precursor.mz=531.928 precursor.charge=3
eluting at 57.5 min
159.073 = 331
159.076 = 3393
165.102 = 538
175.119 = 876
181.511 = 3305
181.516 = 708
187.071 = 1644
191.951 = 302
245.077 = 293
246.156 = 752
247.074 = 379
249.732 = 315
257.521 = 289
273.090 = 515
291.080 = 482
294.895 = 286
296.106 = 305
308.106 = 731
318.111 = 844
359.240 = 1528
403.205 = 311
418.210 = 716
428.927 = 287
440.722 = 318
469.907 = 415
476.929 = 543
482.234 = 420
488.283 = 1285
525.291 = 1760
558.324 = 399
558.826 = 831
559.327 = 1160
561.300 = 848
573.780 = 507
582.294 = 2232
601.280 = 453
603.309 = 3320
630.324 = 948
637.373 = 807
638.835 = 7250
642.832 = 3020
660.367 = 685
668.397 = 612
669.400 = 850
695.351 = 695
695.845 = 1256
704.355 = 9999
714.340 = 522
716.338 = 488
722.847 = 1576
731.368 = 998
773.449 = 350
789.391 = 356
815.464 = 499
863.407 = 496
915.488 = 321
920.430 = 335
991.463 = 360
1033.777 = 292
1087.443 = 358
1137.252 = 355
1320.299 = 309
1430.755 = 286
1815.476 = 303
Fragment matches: 175.119 [y1+] | 246.156 [y2+] | 359.240 [y3+] | 488.283 [y4+] | 603.309 [y5+] | 731.368 [y6+] | 582.294 [y9++] | 638.835 [y10++] | 704.355 [y11++] | 469.907 [y11+++] | 187.071 [b2+] | 318.111 [b3+] | 716.338 [b6+] | 863.407 [b7+] | 991.463 [b8+] | 714.340 [y6-NH3+] | 573.780 [y9-NH3++] | 630.324 [y10-NH3++] | 695.351 [y11-H2O++] | 695.845 [y11-NH3++] | 159.076 [a2+] | 245.077 [internal DE]
Top candidate: DAMLREFQDEIAR - near certain
Modified residues: none; Chemical formula: C67H108N20O23S; Bond coverage: 10 of 12; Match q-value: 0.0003; Precursor neutral mass: 1592.762 Da

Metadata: Taxonomy: Chlamydomonas reinhardtii. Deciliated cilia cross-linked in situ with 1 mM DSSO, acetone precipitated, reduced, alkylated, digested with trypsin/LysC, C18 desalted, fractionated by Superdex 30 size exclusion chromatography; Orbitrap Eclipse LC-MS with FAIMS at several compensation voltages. Conditions of this sample: strain: CC-4422 (dhc1b-3, mt+); genotype: dhc1b-3 temperature-sensitive dynein-2 heavy chain mutant; material: cilia; treatment: 34 °C for 10 hours, in situ DSSO cross-linking; medium: Tris-acetate-phosphate (TAP); extract: DSSO cross-linked peptides, size exclusion chromatography fraction; fraction: SEC B12. Proteolysis: trypsin. What were the spectra measured on? Orbitrap Eclipse.